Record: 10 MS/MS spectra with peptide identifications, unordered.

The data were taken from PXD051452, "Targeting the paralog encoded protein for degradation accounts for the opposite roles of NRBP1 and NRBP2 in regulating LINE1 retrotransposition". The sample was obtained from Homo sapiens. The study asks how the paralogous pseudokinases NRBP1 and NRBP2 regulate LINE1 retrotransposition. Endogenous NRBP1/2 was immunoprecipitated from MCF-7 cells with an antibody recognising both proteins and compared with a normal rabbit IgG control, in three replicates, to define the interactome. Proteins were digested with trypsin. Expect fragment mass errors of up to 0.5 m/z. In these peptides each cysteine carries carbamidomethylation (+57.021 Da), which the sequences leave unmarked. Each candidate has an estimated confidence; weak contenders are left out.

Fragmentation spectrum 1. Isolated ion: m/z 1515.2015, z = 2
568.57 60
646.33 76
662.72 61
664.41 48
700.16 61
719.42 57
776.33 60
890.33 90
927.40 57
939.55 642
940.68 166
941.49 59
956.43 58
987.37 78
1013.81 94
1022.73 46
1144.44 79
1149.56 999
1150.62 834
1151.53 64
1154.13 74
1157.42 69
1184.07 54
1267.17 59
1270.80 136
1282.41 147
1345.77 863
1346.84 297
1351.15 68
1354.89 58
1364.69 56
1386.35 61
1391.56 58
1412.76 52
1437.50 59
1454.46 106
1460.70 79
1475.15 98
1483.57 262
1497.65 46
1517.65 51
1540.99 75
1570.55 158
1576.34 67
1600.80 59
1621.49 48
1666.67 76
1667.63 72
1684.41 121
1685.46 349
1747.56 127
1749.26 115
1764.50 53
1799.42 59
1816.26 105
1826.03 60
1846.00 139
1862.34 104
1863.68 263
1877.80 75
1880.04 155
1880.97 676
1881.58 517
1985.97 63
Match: TM[Oxidation]LEDLGM[Oxidation]DDEGDDDPVPLPNVNAAILK, probability 90%
Ions assigned: y9 at 939.55 | y11 at 1149.56 | y13 at 1345.77 | y14 at 1460.70 | y17 at 1747.56 | b6 at 719.42 | b7 at 776.33 | b11 at 1282.41 | b13 at 1454.46 | b15 at 1684.41 | b15-18 at 1666.67 | y9 13C at 940.68 | y11 13C at 1150.62 | y13 13C at 1346.84 | b15-18 13C at 1667.63

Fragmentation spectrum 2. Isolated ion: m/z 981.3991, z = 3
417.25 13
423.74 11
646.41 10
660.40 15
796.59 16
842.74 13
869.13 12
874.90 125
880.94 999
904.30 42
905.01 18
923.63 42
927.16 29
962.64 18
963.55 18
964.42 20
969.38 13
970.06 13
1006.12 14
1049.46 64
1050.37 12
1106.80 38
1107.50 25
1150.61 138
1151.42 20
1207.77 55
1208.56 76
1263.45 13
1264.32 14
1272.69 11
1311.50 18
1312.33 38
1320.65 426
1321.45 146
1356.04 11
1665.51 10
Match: SSGAPQDSDSSATCSADEVDEAEGGDKNR, probability 90%
Ions assigned: y20(2+) at 1049.46 | y21(2+) at 1106.80 | y22(2+) at 1150.61 | y23(2+) at 1207.77 | y25(2+) at 1320.65 | y25(3+) at 880.94 | y27(3+) at 923.63 | y25-17(2+) at 1312.33 | y25-18(3+) at 874.90

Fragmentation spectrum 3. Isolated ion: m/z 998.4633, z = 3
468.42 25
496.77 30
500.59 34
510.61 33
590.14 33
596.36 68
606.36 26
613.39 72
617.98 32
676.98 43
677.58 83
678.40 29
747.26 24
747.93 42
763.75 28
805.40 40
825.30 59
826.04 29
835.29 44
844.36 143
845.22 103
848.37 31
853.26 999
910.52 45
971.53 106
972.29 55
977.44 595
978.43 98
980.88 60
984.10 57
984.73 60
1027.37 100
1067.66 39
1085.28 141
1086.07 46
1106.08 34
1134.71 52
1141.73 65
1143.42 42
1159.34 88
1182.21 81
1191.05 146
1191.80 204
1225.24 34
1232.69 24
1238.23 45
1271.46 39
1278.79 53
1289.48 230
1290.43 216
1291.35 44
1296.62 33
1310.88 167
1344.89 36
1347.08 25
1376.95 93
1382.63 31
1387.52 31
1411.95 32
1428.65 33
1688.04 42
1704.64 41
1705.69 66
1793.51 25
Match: IKDQQPDSDM[Oxidation]DPNSSGEGVNSVSSSIKR, probability 90%
Ions assigned: y9 at 977.44 | y15(2+) at 747.26 | y17(2+) at 853.26 | y18(2+) at 910.52 | y19(2+) at 984.10 | y21(2+) at 1085.28 | y23(2+) at 1191.05 | y26(2+) at 1376.95 | b5 at 613.39 | b7 at 825.30 | b9 at 1027.37 | b11 at 1289.48 | b22(2+) at 1159.34 | y23-18(2+) at 1182.21 | b11-18 at 1271.46 | y17-17(2+) or y17-18(2+) at 844.36 | y9 13C at 978.43 | b11 13C at 1290.43

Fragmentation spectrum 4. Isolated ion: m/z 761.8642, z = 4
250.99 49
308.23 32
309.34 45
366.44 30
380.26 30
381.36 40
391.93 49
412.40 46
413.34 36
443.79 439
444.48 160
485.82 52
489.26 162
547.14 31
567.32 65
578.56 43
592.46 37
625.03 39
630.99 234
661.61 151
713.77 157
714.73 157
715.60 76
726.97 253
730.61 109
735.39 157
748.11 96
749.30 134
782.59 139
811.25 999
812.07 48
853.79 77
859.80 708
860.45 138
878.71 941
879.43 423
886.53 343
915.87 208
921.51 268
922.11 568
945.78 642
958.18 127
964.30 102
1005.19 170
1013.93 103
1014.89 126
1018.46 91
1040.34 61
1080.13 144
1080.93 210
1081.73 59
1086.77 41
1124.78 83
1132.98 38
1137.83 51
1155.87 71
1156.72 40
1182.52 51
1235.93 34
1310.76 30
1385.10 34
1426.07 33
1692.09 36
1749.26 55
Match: GPGAEGPPLELHPGDPAPGPAEDPKGDGEAGR, probability 90%
Ions assigned: y5 at 489.26 | y7 at 661.61 | y9 at 886.53 | y9(2+) at 443.79 | y15(2+) at 726.97 | y17(2+) at 811.25 | y20(2+) at 945.78 | y20(3+) at 630.99 | y26(3+) at 859.80 | y27(3+) at 878.71 | y28(3+) at 921.51 | y30(3+) at 964.30 | b5 at 412.40 | b11 at 1018.46 | b12 at 1155.87 | b12(2+) at 578.56 | b21(2+) at 958.18 | b23(2+) at 1080.13 | y21-18(2+) at 1005.19 | y28-18(3+) or y28-17(3+) at 915.87 | y21(2+) or b22-18(2+) at 1013.93 | b12 13C at 1156.72

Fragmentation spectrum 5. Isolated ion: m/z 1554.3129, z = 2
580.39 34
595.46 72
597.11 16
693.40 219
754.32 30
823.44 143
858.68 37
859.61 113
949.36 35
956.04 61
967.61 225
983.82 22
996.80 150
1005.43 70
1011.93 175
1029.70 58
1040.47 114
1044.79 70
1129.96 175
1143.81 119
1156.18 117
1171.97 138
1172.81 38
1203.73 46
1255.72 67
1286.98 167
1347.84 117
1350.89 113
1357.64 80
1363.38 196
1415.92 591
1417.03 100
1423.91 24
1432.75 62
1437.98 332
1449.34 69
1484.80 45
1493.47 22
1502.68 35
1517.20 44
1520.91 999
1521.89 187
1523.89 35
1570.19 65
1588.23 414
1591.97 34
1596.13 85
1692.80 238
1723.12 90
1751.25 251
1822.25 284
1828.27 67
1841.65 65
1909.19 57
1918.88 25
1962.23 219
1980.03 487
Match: M[Oxidation]TLETKQIVEILTAYASAVGIGTTQVQPE, probability 90%
Ions assigned: y8 at 859.61 | y10 at 1029.70 | y13 at 1286.98 | y14 at 1357.64 | y15 at 1520.91 | y16 at 1591.97 | y17 at 1692.80 | b12 at 1415.92 | b13 at 1517.20 | b14 at 1588.23 | b15 at 1751.25 | b16 at 1822.25 | b17 at 1909.19 | b18 at 1980.03 | b19(2+) at 1040.47 | b10-18 at 1171.97 | b14-18 at 1570.19 | b18-18 at 1962.23 | a15 at 1723.12 | b12 13C at 1417.03 | y15 13C at 1521.89

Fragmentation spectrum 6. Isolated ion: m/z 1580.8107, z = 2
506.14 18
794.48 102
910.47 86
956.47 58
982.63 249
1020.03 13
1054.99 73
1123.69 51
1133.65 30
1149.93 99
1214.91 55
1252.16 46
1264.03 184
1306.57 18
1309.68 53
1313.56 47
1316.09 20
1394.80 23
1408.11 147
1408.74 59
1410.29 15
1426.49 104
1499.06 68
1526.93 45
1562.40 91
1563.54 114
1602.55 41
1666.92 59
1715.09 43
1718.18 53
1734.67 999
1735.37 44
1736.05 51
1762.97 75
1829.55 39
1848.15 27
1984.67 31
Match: LVTVDEIGEVEELPLNESADITFATLNTK, probability 90%
Ions assigned: y7 at 794.48 | y10 at 1123.69 | y16 at 1734.67 | y17 at 1848.15 | b9 at 956.47 | b12 at 1313.56 | b13 at 1426.49 | b13-18 at 1408.74

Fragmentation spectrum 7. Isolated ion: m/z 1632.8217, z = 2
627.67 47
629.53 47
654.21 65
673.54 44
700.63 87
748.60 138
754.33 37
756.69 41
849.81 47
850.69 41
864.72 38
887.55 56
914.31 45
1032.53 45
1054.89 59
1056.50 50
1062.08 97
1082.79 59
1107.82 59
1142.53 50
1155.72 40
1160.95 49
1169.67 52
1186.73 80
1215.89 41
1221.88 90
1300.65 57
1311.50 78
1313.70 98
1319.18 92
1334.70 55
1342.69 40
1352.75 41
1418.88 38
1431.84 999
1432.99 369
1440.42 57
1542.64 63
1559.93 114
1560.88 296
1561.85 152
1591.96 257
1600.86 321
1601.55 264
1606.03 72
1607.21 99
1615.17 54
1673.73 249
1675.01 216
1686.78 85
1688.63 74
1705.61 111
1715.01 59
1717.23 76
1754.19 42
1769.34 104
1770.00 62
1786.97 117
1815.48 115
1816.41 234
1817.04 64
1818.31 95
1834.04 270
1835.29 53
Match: TSLLDNM[Oxidation]IGVGDM[Oxidation]VLLEPLNEETFINNLK, probability 90%
Ions assigned: y6 at 748.60 | y7 at 849.81 | y9 at 1107.82 | y10 at 1221.88 | y11 at 1334.70 | y12 at 1431.84 | y13 at 1560.88 | y14 at 1673.73 | y15 at 1786.97 | y23(2+) at 1311.50 | b15 at 1591.96 | b17 at 1834.04 | y15-17 at 1770.00 | b8-17 at 887.55 | b16-18 at 1686.78 | b17-17 at 1817.04 | a10 at 1032.53 | y12 13C at 1432.99 | y13 13C at 1561.85

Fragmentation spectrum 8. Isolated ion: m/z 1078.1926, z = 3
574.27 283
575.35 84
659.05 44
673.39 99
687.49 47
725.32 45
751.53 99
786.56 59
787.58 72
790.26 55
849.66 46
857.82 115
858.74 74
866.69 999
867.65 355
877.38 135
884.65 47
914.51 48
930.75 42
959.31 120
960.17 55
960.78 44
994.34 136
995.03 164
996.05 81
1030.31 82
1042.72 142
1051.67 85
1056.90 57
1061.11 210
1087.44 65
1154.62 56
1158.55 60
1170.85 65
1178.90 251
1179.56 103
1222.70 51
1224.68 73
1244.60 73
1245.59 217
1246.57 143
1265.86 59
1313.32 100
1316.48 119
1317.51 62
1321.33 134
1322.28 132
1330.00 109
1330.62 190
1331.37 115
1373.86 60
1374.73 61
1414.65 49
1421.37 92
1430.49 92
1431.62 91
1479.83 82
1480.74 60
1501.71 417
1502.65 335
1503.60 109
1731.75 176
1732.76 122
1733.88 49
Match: KTQEDTSSPLSAAGQPENM[Oxidation]DSQQLVSLVQK, probability 99%
Ions assigned: y5 at 574.27 | y6 at 673.39 | y7 at 786.56 | y8 at 914.51 | y9 at 1042.72 | y11 at 1244.60 | y15 at 1731.75 | y15(2+) at 866.69 | y16(2+) at 930.75 | y17(2+) at 959.31 | y18(2+) at 994.34 | y19(2+) at 1030.31 | y22(2+) at 1178.90 | y24(2+) at 1265.86 | b7 at 790.26 | b8 at 877.38 | b10 at 1087.44 | b12 at 1245.59 | b13(2+) at 659.05 | b15 at 1501.71 | b15(2+) at 751.53 | b25(2+) at 1330.00 | b27(2+) at 1430.49 | b28(2+) at 1479.83 | y12-17 at 1374.73 | b25-18(2+) at 1321.33 | b27-18(2+) at 1421.37 | b13 or y25(2+) at 1316.48 | y5 13C at 575.35 | b12 13C at 1246.57 | b15 13C at 1502.65 | y15 13C at 1732.76

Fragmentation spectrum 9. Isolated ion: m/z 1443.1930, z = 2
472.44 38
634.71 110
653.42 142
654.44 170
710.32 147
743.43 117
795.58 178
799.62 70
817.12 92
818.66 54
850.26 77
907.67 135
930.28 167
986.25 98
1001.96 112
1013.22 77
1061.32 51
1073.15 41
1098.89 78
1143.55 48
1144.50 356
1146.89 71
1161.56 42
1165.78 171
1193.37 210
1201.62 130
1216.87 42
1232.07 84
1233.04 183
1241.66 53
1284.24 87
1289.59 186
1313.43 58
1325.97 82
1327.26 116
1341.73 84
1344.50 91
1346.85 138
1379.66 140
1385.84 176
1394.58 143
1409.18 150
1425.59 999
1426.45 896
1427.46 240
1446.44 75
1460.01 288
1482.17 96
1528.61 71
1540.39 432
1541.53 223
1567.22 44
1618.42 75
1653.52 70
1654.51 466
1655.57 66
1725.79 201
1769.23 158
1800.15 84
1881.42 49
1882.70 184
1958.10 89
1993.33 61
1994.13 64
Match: M[Oxidation]DLTVNGEQLDLDPGQTLIYYVDEK, probability 90%
Ions assigned: y5 at 653.42 | y9 at 1143.55 | y12 at 1425.59 | y13 at 1540.39 | y19(2+) at 1098.89 | y4-18 at 472.44 | y6-17 at 799.62 | y14-18(2+) at 818.66 | y18-18(2+) at 1061.32 | y20-18(2+) at 1146.89 | b16-17 at 1725.79 | y12 13C at 1426.45 | y13 13C at 1541.53

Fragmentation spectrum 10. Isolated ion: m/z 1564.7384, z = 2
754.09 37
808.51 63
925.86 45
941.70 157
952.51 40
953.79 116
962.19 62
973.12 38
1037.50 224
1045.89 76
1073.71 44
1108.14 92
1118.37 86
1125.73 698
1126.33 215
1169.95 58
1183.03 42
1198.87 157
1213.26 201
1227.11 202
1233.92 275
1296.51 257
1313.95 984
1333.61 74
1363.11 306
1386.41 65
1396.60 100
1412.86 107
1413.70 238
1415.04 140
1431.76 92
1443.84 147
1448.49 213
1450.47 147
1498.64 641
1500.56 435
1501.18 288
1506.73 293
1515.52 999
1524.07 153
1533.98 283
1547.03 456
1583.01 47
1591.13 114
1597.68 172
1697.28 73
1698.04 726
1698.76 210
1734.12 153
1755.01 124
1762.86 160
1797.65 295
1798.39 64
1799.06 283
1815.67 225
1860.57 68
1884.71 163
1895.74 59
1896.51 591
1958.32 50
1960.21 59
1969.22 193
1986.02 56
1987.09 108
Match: DPSSNDINGGM[Oxidation]EPTPSTVSTPSPSADLLGLR, probability 90%
Ions assigned: y9 at 941.70 | y11 at 1125.73 | y13 at 1313.95 | y14 at 1412.86 | y17 at 1698.04 | y18 at 1799.06 | y19 at 1896.51 | b14 at 1431.76 | y16-18 at 1583.01 | y27-18(2+) at 1363.11 | y30-18(2+) at 1498.64 | b14-18 at 1413.70 | b16-18 at 1597.68 | b17-18 at 1698.76 | b20-18 at 1986.02 | b20-17 at 1987.09